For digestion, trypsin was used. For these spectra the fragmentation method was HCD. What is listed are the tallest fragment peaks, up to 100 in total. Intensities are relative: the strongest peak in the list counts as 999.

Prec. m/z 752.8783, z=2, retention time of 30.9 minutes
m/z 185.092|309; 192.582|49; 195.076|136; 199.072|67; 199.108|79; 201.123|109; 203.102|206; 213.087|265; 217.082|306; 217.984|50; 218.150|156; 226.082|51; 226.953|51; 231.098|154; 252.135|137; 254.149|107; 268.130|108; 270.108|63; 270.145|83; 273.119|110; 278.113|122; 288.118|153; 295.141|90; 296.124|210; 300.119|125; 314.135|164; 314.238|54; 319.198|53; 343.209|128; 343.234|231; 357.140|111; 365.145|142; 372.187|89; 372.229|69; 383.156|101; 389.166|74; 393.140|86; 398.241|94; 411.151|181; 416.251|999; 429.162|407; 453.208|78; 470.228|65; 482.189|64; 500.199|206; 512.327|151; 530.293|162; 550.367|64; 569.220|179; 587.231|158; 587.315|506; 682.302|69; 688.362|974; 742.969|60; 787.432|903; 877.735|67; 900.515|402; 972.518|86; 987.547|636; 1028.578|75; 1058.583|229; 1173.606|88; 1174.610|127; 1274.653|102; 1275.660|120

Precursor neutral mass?
The neutral mass is 1503.742 Da, from (m/z − 1.00728) × 2.

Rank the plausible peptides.
- ETTDASLVTGNPTAK (confidence 0.99)

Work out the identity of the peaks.
218.15 → y2
319.20 → y3
416.25 → y4
530.29 → y5
587.32 → y6
688.36 → y7
787.43 → y8
900.52 → y9
987.55 → y10
1058.58 → y11
1173.61 → y12
1274.65 → y13
231.10 → b2
201.12 → y2-NH3
398.24 → y4-H2O
213.09 → b2-H2O
314.14 → b3-H2O
429.16 → b4-H2O
500.20 → b5-H2O
587.23 → b6-H2O
203.10 → a2
199.07 → int(TD-H2O)
199.11 → int(PT)
217.08 → int(TD)
252.14 → int(PTA-H2O)
270.11 → int(TDA-H2O)
270.15 → int(PTA)
273.12 → int(TGN)
288.12 → int(TDA)
372.19 → int(VTGN)
389.17 → int(TTDA)
1174.61 → y12 M+1
1275.66 → y13 M+1

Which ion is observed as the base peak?
The m/z 416.251 peak is y4, meaning the last 4 residues (PTAK), charge 1+.

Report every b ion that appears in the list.
b2.

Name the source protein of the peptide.
Probable dual-specificity RNA methyltransferase RlmN (rlmN, Q8KD71), residues 93 to 107.